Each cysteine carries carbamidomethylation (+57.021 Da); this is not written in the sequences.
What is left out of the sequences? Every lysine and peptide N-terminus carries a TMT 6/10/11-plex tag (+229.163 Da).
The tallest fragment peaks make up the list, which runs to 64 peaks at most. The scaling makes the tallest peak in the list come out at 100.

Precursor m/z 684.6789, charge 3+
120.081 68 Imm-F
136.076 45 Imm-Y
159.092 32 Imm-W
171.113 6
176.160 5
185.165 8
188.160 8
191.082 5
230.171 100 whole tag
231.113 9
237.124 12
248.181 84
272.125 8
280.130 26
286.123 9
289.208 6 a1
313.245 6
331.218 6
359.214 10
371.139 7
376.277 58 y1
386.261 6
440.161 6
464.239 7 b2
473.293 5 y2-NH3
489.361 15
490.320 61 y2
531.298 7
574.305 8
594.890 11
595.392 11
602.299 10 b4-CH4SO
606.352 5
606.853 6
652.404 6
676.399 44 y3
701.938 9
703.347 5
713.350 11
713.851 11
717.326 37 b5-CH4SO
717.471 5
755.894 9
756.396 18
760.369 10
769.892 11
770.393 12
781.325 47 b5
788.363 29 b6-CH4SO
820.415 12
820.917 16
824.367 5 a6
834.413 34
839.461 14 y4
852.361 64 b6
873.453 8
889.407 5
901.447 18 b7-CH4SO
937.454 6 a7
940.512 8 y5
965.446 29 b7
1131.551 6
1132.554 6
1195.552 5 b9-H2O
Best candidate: SM[+15.9949]SDDALFTYWNK
Confidence: 99%
Could also be: none close
Precursor mass error: +3.6 ppm
Bond coverage: 9 of 12
Organism: Mus musculus
Residues whose order the peaks leave open: S1-M2, S3-D5

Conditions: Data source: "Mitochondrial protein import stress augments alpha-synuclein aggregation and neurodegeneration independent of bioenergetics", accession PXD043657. The sample was taken from Mus musculus. The digest was prepared with trypsin. Data were collected on Orbitrap Fusion Lumos.